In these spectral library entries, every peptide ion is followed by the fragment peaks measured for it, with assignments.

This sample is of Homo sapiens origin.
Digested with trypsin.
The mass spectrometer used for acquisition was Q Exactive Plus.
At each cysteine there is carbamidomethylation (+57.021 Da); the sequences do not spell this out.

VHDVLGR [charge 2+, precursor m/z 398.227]
138.066 3
158.092 5 y1-17
164.118 7
166.060 25
175.118 11 y1
181.108 3
187.107 1
209.139 11 a2
215.111 6 y2-17
220.108 17
232.140 4 y2
237.134 31 b2
253.092 16 internal HD
328.197 6 y3-17
334.150 4 b3-18
339.687 4 y6-18^2+
345.223 9 y3
348.692 75 y6^2+
352.160 9 b3
380.708 4
444.292 45 y4
542.293 4 y5-17
559.318 100 y5
696.375 8 y6
Assignment confidence: 0.99